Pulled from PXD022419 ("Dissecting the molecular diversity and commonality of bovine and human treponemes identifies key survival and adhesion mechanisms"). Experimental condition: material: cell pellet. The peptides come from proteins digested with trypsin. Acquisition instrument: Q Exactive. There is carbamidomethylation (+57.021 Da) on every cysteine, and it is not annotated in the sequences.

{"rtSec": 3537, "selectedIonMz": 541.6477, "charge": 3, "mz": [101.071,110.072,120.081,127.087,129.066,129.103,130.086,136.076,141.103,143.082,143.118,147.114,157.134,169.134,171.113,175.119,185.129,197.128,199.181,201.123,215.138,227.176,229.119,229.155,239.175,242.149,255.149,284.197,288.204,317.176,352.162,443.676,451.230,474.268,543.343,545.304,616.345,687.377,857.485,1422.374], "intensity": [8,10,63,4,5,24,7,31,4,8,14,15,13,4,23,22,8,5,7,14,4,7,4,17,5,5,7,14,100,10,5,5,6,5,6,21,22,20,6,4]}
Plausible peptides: {"VAIIGSGPAGLAAAADIR": 0.99}
PTMs: none
Mass error: +3.8 ppm
Matched intensity: 58%
Bonds covered: 9 of 17
Labelled peaks: 101.071 is internal AG-CO, 129.066 is internal AG, 143.082 is internal AA, 143.118 is a2, 157.134 is internal AI-CO, 171.113 is b2, 175.119 is y1, 185.129 is internal AI, 199.181 is internal II-CO, 201.123 is internal DI-CO, 227.176 is internal II, 229.119 is internal DI, 242.149 is internal AGL, 284.197 is b3, 288.204 is y2, 474.268 is y4, 545.304 is y5, 616.345 is y6, 687.377 is y7, 857.485 is y9